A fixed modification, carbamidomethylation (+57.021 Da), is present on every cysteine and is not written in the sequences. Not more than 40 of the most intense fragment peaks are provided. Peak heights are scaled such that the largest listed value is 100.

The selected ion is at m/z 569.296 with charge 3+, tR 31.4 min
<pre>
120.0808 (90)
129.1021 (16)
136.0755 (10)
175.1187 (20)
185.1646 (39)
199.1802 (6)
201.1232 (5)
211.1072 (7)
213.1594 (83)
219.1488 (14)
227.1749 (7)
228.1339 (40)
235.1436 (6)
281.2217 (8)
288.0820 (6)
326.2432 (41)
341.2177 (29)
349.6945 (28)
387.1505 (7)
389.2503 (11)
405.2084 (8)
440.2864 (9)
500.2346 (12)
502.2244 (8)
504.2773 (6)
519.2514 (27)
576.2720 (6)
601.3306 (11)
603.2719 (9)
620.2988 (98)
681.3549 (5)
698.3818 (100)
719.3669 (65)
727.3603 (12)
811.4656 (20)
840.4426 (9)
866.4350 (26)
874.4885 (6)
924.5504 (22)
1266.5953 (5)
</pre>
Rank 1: VQLVGDDLFVTNTER
P(correct): 0.99
Also possible: none in contention
Formula: C74H120N20O26; Theoretical neutral mass: 1704.8683 Da; Explained intensity: 64%; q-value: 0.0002; Protein match: Enolase (eno, F4LQU7); Protein's organism: Tepidanaerobacter acetatoxydans
Interpreted peaks:
120.0808: immonium F
175.1187: y1
185.1646: internal-LV-CO
201.1232: internal-VT
211.1072: b2-NH3
213.1594: internal-LV
228.1339: b2
288.0820: internal-GDD
341.2177: b3
387.1505: internal-VGDD
405.2084: y3
440.2864: b4
502.2244: y4-NH3
519.2514: y4
603.2719: y5-NH3
620.2988: y5
719.3669: y6
727.3603: b7
840.4426: b8
866.4350: y7
1266.5953: y11

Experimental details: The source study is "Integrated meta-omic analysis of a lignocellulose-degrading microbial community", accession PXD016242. Recorded for this sample: organism: SEM1b microbial consortium (Ruminiclostridium thermocellum, Coprothermobacter proteolyticus, Methanothermobacter thermautotrophicus and others); material: cells from culture; medium: spruce cellulose medium; time: 18 h. The digest was prepared with trypsin. Peptides were fragmented with HCD and the spectra were recorded on Q Exactive.